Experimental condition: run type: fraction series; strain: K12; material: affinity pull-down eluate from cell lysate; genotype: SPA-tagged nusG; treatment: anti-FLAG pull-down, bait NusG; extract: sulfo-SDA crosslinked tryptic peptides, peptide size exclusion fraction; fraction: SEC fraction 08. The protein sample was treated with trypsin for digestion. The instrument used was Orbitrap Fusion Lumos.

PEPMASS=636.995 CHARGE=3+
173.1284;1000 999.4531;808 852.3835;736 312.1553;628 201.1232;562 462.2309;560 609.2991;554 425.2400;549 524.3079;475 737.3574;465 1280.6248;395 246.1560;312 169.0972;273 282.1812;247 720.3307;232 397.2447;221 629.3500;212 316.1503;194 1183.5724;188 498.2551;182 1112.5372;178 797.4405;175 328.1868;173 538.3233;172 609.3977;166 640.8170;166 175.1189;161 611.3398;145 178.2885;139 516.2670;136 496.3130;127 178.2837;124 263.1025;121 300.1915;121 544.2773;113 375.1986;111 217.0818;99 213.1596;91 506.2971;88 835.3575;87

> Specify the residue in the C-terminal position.
R (arginine).

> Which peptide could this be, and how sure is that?
1. SLVTDLPAIFDQFSEAR: 99%

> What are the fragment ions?
169.0972,internal-PA
173.1284,a2
175.1189,y1
201.1232,b2
213.1596,internal-LV
217.0818,internal-TD
246.1560,y2
263.1025,internal-FD
282.1812,b3-H2O
300.1915,b3
316.1503,internal-VTD
375.1986,y3
462.2309,y4
498.2551,b5-H2O
516.2670,b5
544.2773,internal-PAIFD
609.2991,y5
611.3398,b6-H2O
629.3500,b6
640.8170,y11++
720.3307,y6-NH3
737.3574,y6
797.4405,b8
835.3575,y7-NH3
852.3835,y7
999.4531,y8
1112.5372,y9
1183.5724,y10
1280.6248,y11

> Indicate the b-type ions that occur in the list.
b2, b3, b5, b6 and b8.